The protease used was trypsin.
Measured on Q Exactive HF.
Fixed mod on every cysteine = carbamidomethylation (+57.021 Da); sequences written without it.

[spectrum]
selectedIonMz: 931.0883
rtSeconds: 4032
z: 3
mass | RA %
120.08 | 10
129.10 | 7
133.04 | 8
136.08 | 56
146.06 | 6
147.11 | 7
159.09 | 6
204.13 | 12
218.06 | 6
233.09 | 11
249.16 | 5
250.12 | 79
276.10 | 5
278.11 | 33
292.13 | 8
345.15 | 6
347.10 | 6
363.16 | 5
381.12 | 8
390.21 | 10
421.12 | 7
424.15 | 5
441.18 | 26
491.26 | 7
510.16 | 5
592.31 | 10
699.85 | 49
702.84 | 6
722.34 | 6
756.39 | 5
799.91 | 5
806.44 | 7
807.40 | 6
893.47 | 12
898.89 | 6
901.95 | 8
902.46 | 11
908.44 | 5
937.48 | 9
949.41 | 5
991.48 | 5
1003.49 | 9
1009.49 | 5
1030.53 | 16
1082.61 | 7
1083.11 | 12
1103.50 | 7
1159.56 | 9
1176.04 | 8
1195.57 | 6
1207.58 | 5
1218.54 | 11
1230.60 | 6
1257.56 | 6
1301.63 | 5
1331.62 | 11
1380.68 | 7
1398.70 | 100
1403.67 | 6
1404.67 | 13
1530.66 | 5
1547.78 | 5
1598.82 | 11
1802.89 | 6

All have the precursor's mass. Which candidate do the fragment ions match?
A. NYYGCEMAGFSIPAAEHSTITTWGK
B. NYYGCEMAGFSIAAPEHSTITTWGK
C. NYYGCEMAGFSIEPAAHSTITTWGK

The answer is A, NYYGCEMAGFSIPAAEHSTITTWGK.

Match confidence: high
Peak assignments: 120.08 is imm. F, 129.10 is y1-H2O, 133.04 is imm. C(cam), 136.08 is imm. Y, 147.11 is y1, 159.09 is imm. W, 204.13 is y2, 218.06 is internal-GC, 250.12 is a2, 278.11 is b2, 292.13 is internal-GFS, 345.15 is internal-TWG, 347.10 is internal-GCE, 363.16 is internal-AGFS, 381.12 is internal-YGC, 390.21 is y3, 421.12 is internal-CEM, 424.15 is b3-NH3, 441.18 is b3, 491.26 is y4, 510.16 is internal-YGCE, 592.31 is y5, 699.85 is y13^2, 756.39 is y14^2, 799.91 is y15^2, 806.44 is y7, 893.47 is y8, 901.95 is y17^2, 902.46 is y17^2 13C, 937.48 is y18^2, 1030.53 is y9, 1159.56 is y10, 1176.04 is y22^2, 1230.60 is y11, 1257.56 is y23^2, 1301.63 is y12, 1380.68 is y13-H2O, 1398.70 is y13, 1598.82 is y15, 1802.89 is y17